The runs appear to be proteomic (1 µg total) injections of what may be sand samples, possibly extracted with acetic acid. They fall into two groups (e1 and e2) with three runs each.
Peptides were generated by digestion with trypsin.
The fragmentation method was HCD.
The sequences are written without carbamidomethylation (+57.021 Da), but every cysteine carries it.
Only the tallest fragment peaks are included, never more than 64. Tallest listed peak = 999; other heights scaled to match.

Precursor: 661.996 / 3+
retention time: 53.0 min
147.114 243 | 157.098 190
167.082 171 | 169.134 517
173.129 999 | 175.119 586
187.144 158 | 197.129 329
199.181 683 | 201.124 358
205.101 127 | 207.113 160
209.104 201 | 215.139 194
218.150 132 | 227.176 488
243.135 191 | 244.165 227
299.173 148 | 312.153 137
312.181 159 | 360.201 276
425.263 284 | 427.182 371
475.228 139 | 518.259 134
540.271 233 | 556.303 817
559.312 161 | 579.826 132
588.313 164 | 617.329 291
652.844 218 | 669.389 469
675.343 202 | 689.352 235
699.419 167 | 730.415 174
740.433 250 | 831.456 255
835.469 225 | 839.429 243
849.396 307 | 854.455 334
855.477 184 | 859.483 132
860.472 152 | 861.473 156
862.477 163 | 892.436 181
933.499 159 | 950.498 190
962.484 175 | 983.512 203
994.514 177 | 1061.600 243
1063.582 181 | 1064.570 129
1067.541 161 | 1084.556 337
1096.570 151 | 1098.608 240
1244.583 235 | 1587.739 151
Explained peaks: 175.119: y1; 312.181: y2; 425.263: y3; 556.303: y4; 669.389: y5; 740.433: y6; 854.455: y7; 983.512: y8; 1084.556: y9; 1244.583: y10; 1587.739: y13; 892.436: y15(2+); 201.124: b2; 1067.541: y9-17; 173.129: a2; 299.173: internal NAI; 312.153: internal PVD; 427.182: internal PVDD; 540.271: internal PVDDL
Call: SLPVDDLCTENAIMLHR
Match confidence: almost certain, 99%
Modifications: only the fixed ones | Elemental formula: C83H138N24O28S2 | Calculated monoisotopic mass: 1982.9554 Da | Explained intensity: 40% | Bond coverage: 12 of 16 | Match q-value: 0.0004 | Precursor neutral mass: 1982.966 Da | Specificity: one end was not made by the enzyme